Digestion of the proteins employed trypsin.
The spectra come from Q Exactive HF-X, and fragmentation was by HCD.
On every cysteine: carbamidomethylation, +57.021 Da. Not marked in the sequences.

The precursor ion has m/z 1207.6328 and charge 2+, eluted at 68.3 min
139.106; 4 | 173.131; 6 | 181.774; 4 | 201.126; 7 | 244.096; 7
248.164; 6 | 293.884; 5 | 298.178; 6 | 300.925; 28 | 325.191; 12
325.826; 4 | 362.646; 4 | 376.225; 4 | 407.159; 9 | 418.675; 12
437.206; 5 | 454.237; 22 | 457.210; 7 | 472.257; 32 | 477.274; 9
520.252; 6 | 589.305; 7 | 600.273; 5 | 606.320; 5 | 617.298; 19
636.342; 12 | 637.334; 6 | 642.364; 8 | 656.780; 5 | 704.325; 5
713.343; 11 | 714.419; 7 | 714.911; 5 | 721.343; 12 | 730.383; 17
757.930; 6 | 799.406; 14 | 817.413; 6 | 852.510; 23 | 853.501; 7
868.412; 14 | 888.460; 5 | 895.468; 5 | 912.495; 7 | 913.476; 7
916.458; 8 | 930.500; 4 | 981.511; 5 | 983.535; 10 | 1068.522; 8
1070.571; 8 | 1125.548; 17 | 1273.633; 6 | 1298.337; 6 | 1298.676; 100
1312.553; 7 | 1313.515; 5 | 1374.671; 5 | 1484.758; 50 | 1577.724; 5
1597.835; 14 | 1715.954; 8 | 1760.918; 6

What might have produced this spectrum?
SLPLNEYIWPMSMPIGLPAER - 0.99

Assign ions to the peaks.
1298.676 [y12+] | 1484.758 [y13+] | 472.257 [y4+] | 852.510 [y8+] | 454.237 [y4-H2O+] | 617.298 [internal-PLNEY] | 730.383 [internal-PLNEYI] | 799.406 [y14++] | 1597.835 [y14+] | 325.191 [internal-PLN] | 636.342 [b6-H2O+] | 983.535 [y9+] | 407.159 [internal-NEY] | 1070.571 [y10+] | 642.364 [y6+] | 912.495 [b8-H2O+] | 201.126 [b2+] | 244.096 [internal-NE] | 913.476 [b8-NH3+] | 173.131 [a2+] | 298.178 [b3+] | 637.334 [b6-NH3+] | 817.413 [b7+] | 1760.918 [y15+] | 930.500 [b8+]

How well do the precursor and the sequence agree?
The theoretical m/z is 1207.6160, which gives an error of +13.9 ppm.

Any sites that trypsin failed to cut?
The peptide contains none.

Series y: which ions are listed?
y4, y6, y8, y9, y10, y12, y13, y14 and y15.

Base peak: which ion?
That peak, m/z 1298.676, is y12+: the last 12 residues (PMSMPIGLPAER), charge 1+.